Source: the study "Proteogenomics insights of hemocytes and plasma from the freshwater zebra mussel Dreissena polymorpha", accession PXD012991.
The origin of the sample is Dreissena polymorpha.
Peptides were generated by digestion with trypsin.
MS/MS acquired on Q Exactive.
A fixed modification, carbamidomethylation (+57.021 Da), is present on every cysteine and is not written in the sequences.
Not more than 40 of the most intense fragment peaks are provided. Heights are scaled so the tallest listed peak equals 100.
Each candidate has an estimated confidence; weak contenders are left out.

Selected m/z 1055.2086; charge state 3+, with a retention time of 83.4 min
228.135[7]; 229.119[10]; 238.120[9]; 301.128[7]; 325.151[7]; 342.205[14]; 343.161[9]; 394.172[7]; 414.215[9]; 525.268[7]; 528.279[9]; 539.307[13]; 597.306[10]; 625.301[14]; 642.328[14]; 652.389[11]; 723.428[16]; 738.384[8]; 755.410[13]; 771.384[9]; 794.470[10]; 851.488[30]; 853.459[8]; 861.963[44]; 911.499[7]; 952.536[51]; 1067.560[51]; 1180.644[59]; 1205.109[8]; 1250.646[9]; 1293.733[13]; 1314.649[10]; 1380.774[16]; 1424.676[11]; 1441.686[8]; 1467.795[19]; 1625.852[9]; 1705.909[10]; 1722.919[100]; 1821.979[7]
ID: LDLWNLNQDTEVPSASSILDTGAALNHLR
Reliability: 99%
Modified residues: none | Formula: C137H219N39O47 | Precursor error: +3.0 ppm | Explained intensity: 90% | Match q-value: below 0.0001 | From protein: Cytoplasmic dynein 1 intermediate chain 2 (DPMN_031507, A0A9D4RI41) | Precursor neutral mass: 3162.604 Da
Ion assignments:
228.135[7] = internal-NL; 229.119[10] = b2; 238.120[9] = unassigned; 301.128[7] = internal-WN; 325.151[7] = unassigned; 342.205[14] = b3; 343.161[9] = internal-PSAS; 394.172[7] = unassigned; 414.215[9] = internal-LWN; 525.268[7] = unassigned; 528.279[9] = b4; 539.307[13] = y4; 597.306[10] = unassigned; 625.301[14] = b5-17; 642.328[14] = b5; 652.389[11] = y5; 723.428[16] = y6; 738.384[8] = b6-17; 755.410[13] = b6; 771.384[9] = unassigned; 794.470[10] = y7; 851.488[30] = y8; 853.459[8] = y17-17^2; 861.963[44] = y17^2; 911.499[7] = y18^2; 952.536[51] = y9; 1067.560[51] = y10; 1180.644[59] = y11; 1205.109[8] = y23^2; 1250.646[9] = unassigned; 1293.733[13] = y12; 1314.649[10] = unassigned; 1380.774[16] = y13; 1424.676[11] = b12-17; 1441.686[8] = b12; 1467.795[19] = y14; 1625.852[9] = y16; 1705.909[10] = y17-17; 1722.919[100] = y17; 1821.979[7] = y18